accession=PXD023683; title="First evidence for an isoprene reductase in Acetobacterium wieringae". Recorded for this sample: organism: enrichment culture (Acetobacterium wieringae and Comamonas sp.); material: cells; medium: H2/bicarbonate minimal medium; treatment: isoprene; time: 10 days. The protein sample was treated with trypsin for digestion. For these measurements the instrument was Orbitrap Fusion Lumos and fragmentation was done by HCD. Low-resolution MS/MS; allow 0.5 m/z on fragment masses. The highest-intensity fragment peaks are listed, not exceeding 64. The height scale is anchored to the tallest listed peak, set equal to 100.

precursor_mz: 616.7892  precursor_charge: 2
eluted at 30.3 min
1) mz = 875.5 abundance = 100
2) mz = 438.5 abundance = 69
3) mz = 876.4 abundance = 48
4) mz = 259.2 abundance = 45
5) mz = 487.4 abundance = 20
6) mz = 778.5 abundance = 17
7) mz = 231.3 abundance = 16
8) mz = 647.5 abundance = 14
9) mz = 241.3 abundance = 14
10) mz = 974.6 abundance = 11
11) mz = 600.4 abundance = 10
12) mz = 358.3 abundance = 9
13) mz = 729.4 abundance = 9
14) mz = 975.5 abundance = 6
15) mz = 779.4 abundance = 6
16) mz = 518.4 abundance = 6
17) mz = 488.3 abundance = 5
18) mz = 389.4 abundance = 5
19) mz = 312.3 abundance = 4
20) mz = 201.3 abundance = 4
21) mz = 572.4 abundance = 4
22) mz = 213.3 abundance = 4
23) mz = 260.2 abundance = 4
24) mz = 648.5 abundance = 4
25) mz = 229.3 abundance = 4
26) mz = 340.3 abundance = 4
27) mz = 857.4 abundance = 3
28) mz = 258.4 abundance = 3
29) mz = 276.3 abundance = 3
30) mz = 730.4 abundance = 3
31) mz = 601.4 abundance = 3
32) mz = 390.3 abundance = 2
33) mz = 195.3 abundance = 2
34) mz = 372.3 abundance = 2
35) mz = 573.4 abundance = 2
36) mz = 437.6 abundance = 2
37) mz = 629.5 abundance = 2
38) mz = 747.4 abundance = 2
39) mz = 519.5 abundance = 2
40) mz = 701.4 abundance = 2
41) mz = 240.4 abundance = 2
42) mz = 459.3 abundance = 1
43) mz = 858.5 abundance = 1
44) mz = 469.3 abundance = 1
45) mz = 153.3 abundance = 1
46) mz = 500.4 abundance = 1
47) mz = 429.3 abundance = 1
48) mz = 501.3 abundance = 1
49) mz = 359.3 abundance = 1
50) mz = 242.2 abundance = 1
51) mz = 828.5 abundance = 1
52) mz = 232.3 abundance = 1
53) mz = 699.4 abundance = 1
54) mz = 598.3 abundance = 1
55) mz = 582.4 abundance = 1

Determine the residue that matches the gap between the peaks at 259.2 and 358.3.
Gap: 99.1 | Match: valine (V) | Residue mass: 99.1

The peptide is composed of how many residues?
10 amino acid residues.

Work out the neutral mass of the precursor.
It comes to 1231.564 Da, via (m/z − 1.00728) × 2.

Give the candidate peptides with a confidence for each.
EEVPMEEIEK
Assignment confidence: 0.99
Lower-ranked matches: n/a

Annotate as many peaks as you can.
231.3: a2+, 241.3: b2-H2O+, 259.2: b2+, 276.3: y2+, 340.3: b3-H2O+, 358.3: b3+, 359.3: b3+ 13C, 372.3: y3-NH3+, 389.4: y3+, 438.5: y7++, 518.4: y4+, 519.5: y4+ 13C, 647.5: y5+, 648.5: y5+ 13C, 778.5: y6+, 779.4: y6+ 13C, 857.4: y7-H2O+, 875.5: y7+, 876.4: y7+ 13C, 974.6: y8+, 975.5: y8+ 13C